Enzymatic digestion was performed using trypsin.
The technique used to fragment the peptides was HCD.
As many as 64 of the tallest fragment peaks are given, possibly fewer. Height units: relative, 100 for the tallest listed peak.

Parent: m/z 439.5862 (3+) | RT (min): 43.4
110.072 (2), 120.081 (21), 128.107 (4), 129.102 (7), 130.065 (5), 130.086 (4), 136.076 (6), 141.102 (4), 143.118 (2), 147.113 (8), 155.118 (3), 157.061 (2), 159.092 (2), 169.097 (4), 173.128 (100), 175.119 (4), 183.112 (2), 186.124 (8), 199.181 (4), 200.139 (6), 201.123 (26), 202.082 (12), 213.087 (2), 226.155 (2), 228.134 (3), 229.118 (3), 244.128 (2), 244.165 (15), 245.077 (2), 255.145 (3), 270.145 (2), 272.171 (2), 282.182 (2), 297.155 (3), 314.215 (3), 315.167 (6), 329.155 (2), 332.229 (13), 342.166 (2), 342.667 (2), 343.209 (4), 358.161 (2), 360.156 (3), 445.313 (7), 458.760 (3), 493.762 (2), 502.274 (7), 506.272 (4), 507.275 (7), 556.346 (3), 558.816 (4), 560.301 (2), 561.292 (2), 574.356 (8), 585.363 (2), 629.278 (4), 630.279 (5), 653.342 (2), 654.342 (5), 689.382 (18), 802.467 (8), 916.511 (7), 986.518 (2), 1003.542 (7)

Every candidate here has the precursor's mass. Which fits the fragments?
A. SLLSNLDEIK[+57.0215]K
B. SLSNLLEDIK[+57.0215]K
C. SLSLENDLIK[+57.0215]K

A, namely SLLSNLDEIK[+57.0215]K. Match counts for b and y ions: 12 for A, 7 for B and 7 for C.

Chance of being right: 90%
Peak identities:
| m/z | ion |
|---|---|
| 129.102 | y1-H2O |
| 130.086 | y1-NH3 |
| 147.113 | y1 |
| 173.128 | a2 |
| 183.112 | b2-H2O |
| 200.139 | NL-CO internal |
| 201.123 | b2 |
| 202.082 | SN internal |
| 228.134 | NL internal |
| 229.118 | LD internal |
| 245.077 | DE internal |
| 297.155 | LSN-H2O internal |
| 315.167 | LSN internal |
| 332.229 | y2 |
| 358.161 | LDE internal |
| 445.313 | y3 |
| 458.760 | y7++ |
| 493.762 | y8-NH3++ |
| 502.274 | y8++ |
| 556.346 | y4-H2O |
| 558.816 | y9++ |
| 574.356 | y4 |
| 689.382 | y5 |
| 802.467 | y6 |
| 916.511 | y7 |
| 986.518 | y8-NH3 |
| 1003.542 | y8 |